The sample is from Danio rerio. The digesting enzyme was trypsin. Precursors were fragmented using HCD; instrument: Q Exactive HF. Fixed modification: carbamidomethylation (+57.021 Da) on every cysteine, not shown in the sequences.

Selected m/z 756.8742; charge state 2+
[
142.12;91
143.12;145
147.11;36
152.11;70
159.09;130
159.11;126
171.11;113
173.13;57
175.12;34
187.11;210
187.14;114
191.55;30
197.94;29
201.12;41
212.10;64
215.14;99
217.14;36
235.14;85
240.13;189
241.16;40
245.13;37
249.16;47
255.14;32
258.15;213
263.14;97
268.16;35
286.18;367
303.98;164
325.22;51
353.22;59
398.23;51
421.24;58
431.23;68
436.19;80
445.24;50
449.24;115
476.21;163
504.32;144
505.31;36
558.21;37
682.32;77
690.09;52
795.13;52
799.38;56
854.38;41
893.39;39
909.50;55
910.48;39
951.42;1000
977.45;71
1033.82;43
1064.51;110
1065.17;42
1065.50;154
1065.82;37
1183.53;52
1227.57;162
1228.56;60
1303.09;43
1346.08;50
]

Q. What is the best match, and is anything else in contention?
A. SVVYLPGDFVCEK
Conf.: secure

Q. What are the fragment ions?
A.
* 147.11 = y1
* 159.11 = a2
* 187.11 = b2
* 235.14 = int VY-CO
* 258.15 = y2-H2O
* 263.14 = int VY
* 268.16 = b3-H2O
* 286.18 = b3
* 421.24 = a4
* 431.23 = b4-H2O
* 436.19 = y3
* 449.24 = b4
* 476.21 = y8 2+
* 682.32 = y5
* 951.42 = y8
* 1064.51 = y9
* 1227.57 = y10

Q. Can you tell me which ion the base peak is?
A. Peak m/z 951.42 -> y8: the last 8 residues (PGDFVCEK), charge 1+.

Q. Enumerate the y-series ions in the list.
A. y1, y3, y5, y8, y9 and y10.

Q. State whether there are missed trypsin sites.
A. Zero missed sites.

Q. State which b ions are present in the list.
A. b2, b3 and b4.